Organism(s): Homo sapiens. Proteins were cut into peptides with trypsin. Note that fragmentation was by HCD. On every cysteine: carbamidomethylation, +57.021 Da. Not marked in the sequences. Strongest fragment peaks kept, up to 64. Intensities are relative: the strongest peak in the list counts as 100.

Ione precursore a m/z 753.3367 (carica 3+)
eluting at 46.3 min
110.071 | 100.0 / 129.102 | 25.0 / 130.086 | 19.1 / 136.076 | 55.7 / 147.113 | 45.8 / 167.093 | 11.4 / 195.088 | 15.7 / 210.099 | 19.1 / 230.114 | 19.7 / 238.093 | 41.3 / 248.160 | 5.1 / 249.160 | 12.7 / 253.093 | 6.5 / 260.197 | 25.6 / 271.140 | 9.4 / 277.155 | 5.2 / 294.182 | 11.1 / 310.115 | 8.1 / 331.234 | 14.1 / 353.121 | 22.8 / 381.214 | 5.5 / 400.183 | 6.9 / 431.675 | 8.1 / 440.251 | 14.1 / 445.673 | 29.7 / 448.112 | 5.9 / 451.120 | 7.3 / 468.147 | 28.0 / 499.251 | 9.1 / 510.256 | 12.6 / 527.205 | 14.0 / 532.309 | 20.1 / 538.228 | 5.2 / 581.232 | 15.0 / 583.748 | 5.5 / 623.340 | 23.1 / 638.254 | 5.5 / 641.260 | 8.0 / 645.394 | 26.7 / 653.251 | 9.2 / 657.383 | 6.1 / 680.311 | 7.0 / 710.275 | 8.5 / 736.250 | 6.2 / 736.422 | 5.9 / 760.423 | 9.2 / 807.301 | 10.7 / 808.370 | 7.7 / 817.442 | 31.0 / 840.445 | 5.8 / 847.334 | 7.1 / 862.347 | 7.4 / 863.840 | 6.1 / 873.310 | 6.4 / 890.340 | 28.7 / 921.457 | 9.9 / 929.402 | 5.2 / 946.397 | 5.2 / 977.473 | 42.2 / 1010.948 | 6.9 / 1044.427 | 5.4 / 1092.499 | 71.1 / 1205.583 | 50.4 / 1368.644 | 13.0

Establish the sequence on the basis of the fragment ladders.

Neutral mass 2256.988 Da (precursor m/z 753.3367, 3+).

The y-ion series, read from the C-terminus, with a start of 19.018 (water plus a proton):
y1 147.113: +128.095 = K
y2 260.197: +113.084 = L/I
y3 331.234: +71.037 = A
y5 532.309: +201.075 = a mass that would fit N + S
y6 645.394: +113.085 = L/I
y7 760.423: +115.029 = D
y8 817.442: +57.019 = G
y9 977.473: +160.031 = C(+57.02)
y10 1092.499: +115.026 = D
y11 1205.583: +113.084 = L/I
y12 1368.644: +163.061 = Y
What remains between the final y ion and the whole peptide (MH+)? 889.35 = residues left unassigned

b series | from N-terminus | start H+ (1.007):
b 238.093: +237.086 = residues left unassigned
b 353.121: +115.028 = D
b 468.147: +115.026 = D
b 581.232: +113.085 = L/I
b 638.254: +57.022 = G
b 890.340: +252.086 = a mass that would fit D + H

Partial sequence: <gap 237.086>DDLG<gap 252.086>YLDCGDL<gap 201.075>ALK. Read L as L or I.

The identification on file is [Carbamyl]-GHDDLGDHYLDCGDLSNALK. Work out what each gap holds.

[Carbamyl]-GH accounts for the 237.086 gap (calc. 237.086).
DH accounts for the 252.086 gap (calc. 252.086).
SN accounts for the 201.075 gap (calc. 201.075).
Its calculated mass is 2256.971 Da, and the precursor gives 2256.988.

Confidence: 0.99
Identified fragments: [(147.11, "y1"), (260.20, "y2"), (331.23, "y3"), (532.31, "y5"), (645.39, "y6"), (760.42, "y7"), (817.44, "y8"), (977.47, "y9"), (1092.50, "y10"), (1205.58, "y11"), (1368.64, "y12"), (1010.95, "y18++"), (238.09, "b2"), (353.12, "b3"), (468.15, "b4"), (581.23, "b5"), (638.25, "b6"), (890.34, "b8"), (445.67, "b8++"), (527.21, "b9++"), (583.75, "b10++"), (641.26, "b11++"), (807.30, "b14++"), (863.84, "b15++"), (129.10, "y1-H2O"), (130.09, "y1-NH3"), (210.10, "a2"), (862.35, "a8"), (249.16, "int YL-CO"), (253.09, "int HD"), (277.16, "int YL"), (310.12, "int GDH"), (448.11, "int DCGD"), (110.07, "immonium H"), (136.08, "immonium Y")]